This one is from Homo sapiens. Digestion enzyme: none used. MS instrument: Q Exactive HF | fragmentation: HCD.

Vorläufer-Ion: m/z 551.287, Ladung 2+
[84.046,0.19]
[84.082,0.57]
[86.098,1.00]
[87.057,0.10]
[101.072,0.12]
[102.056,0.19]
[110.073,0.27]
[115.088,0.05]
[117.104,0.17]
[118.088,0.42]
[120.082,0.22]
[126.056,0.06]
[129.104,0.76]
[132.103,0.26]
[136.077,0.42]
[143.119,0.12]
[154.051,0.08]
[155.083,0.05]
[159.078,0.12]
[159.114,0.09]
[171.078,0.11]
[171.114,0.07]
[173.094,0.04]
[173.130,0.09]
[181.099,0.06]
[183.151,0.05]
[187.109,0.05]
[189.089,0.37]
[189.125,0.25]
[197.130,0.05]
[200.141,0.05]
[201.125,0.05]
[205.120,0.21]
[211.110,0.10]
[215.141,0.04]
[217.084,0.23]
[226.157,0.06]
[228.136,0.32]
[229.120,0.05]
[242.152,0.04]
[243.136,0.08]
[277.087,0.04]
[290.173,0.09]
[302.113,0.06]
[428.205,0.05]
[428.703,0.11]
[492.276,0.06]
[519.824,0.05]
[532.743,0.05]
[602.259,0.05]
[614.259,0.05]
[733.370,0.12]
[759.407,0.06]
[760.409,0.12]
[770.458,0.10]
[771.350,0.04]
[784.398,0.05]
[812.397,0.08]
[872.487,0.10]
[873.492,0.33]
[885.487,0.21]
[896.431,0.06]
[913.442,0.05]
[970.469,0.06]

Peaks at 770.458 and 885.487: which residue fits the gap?
The observed gap, 115.029, agrees with the residue mass of aspartate (D), 115.027.

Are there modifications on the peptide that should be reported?
No, nothing to report.

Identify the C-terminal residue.
Residue: leucine or isoleucine (L/I).

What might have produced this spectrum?
SEDNRPLTGL
P(correct): 99%

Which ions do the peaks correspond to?
86.098 -> imm(L/I), 189.089 -> a2, 132.103 -> y1, 189.125 -> y2, 217.084 -> b2, 885.487 -> y8, 84.046 -> imm(E-H2O), 102.056 -> imm(E), 770.458 -> y7, 87.057 -> imm(N), 290.173 -> y3, 812.397 -> b7, 171.114 -> y2-H2O, 970.469 -> b9, 784.398 -> a7, 602.259 -> b5, 913.442 -> b8

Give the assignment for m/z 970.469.
The peak at m/z 970.469 is b9: the first 9 residues (SEDNRPLTG), charge 1+.

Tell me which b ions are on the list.
b2, b5, b7, b8 and b9.